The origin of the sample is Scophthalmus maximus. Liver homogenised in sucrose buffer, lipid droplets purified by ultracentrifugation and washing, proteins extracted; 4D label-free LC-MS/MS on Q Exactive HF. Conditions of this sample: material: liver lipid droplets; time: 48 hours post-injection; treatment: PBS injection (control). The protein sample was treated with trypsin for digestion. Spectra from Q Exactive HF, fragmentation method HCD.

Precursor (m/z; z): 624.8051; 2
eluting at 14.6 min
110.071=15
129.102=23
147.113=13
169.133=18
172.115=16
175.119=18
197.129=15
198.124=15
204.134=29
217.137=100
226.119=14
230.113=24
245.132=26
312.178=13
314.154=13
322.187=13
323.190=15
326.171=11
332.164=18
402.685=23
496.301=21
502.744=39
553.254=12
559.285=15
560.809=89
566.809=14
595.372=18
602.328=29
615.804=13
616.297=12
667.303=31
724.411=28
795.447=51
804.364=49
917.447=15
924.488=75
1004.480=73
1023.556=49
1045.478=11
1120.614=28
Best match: MISLHNYGEGK
Match confidence: near certain
Modified residues: none; Molecular formula: C54H85N15O17S; Share of listed intensity explained: 47%; Backbone bonds with an ion: 7 of 10; Neutral mass: 1247.596 Da
Annotated peaks:
ion	m/z
a2	217.137
y9	1004.480
y7	804.364
y9 2+	502.744
y6	667.303
y2	204.134
b2	245.132
y1-H2O	129.102
y7 2+	402.685
b3	332.164
imm(H)	110.071
y8	917.447
y10 2+	559.285
b3-H2O	314.154
parent-H2O 2+	615.804
y1	147.113
parent-NH3 2+	616.297
b9	1045.478